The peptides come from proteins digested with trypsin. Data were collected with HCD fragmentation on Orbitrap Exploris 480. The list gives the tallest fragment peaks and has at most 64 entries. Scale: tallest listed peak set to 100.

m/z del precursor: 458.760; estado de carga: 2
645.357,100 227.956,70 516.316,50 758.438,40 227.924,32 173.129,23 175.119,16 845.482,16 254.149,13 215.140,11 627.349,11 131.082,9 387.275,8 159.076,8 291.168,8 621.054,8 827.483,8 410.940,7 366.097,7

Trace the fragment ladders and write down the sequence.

The 2+ precursor ion, m/z 458.760, has neutral mass 915.505 Da.

y ladder from the C-terminus, baseline water + proton = 19.018:
y1 175.119: +156.101 = R
y3 387.275: +212.156 = a gap consistent with L/I + V
y4 516.316: +129.041 = E
y5 645.357: +129.041 = E
y6 758.438: +113.081 = L/I
y7 845.482: +87.044 = S
Last y ion to whole peptide (MH+): 71.03 = A

Sequence with mass gaps: ASLEE(212.156 Da)R. Each L may be isoleucine.

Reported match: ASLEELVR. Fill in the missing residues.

212.156 Da is LV, whose residues add up to 212.152.
Its calculated mass is 915.503 Da, and the precursor gives 915.505.

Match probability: 99%
Matched peaks:
- y5, 645.357
- y4, 516.316
- y6, 758.438
- y1, 175.119
- y7, 845.482
- b3-H2O, 254.149
- y5-H2O, 627.349
- a2, 131.082
- y3, 387.275
- b2, 159.076